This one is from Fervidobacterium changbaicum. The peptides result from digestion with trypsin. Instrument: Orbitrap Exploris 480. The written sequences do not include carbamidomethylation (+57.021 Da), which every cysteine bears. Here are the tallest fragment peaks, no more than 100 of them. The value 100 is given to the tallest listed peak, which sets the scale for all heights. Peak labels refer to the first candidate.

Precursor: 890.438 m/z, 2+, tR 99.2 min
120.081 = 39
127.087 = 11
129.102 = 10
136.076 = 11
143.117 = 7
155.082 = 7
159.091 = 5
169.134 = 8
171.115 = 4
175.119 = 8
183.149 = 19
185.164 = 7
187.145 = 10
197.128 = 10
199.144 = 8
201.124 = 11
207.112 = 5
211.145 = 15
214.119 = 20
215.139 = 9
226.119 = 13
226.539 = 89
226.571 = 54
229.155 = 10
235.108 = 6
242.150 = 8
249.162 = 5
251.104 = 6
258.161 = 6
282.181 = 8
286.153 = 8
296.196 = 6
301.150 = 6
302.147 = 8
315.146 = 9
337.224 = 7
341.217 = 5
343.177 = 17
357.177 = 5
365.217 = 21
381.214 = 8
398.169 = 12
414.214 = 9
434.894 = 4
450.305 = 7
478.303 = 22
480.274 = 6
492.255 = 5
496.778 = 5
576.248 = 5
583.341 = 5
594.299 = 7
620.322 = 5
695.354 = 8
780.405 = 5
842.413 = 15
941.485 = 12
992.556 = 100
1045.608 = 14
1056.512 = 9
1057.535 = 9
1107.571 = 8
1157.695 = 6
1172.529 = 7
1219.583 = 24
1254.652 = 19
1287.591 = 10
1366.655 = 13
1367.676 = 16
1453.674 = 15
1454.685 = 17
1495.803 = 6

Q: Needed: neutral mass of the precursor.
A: 1778.861 Da, i.e. (m/z − 1.00728) × 2.

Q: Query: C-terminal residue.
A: Arginine [R].

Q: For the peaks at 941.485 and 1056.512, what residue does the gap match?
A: Taking the difference yields 115.027, in agreement with aspartate (D), residue mass 115.027.

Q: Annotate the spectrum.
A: 175.12 y1, 594.30 y6, 695.35 y7, 842.41 y8, 941.49 y9, 1056.51 y10, 1219.58 y11, 1366.66 y12, 1453.67 y13, 214.12 b3, 120.08 F immonium, 136.08 Y immonium, 1454.69 y13 M+1

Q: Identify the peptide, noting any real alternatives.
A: GGVLSFYDVFTGGAFSR [very strong, 99%]